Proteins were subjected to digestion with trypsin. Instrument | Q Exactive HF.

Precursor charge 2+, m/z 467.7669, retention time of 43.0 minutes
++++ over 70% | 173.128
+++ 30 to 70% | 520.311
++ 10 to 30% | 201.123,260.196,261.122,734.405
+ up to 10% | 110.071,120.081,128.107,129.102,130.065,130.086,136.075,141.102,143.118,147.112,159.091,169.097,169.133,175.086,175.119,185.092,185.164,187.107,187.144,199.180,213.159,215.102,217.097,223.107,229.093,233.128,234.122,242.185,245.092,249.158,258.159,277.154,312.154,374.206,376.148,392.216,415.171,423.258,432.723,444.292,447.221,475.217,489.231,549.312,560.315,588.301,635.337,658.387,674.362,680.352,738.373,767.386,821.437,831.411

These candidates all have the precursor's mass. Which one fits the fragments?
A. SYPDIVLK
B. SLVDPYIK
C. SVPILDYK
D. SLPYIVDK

B - SLVDPYIK.

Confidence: 99%
Fragment annotation: 129.102: y1-H2O, 130.086: y1-NH3, 136.075: imm Y, 147.112: y1, 173.128: a2, 185.164: internal LV-CO, 187.107: internal VD-CO, 201.123: b2, 213.159: internal LV, 215.102: internal VD, 233.128: internal PY-CO, 242.185: y2-H2O, 249.158: internal YI-CO, 260.196: y2, 261.122: internal PY, 277.154: internal YI, 312.154: internal VDP, 374.206: internal PYI, 376.148: internal DPY, 423.258: y3, 475.217: internal VDPY, 489.231: internal DPYI, 520.311: y4, 635.337: y5, 734.405: y6